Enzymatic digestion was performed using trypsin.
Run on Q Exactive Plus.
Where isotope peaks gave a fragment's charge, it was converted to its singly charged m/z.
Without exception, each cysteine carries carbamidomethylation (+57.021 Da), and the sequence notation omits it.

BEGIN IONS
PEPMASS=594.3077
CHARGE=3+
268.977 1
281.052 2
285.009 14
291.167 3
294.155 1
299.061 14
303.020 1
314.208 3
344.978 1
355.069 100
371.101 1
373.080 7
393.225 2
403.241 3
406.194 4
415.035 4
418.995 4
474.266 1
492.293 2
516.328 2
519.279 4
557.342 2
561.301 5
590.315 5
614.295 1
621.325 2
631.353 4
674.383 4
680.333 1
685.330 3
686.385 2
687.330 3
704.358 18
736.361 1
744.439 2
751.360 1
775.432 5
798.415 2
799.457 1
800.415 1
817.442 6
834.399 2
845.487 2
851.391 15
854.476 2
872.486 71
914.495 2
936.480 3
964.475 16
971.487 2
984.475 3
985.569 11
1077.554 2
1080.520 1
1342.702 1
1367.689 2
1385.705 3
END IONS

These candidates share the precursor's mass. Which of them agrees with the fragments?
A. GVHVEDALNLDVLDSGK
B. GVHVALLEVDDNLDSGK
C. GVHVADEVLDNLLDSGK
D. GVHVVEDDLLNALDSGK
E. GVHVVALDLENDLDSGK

GVHVVEDDLLNALDSGK, listed as D.

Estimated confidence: very strong, 99%
Peaks accounted for: y3 at 291.167, y4 at 406.194, y5 at 519.279, y6 at 590.315, y7 at 704.358, y8 at 817.442, b3 at 294.155, b4 at 393.225, b5 at 492.293, b7 at 736.361, b8 at 851.391, b9 at 964.475, b10 at 1077.554, y7-17 at 687.330, y8-17 at 800.415, a9 at 936.480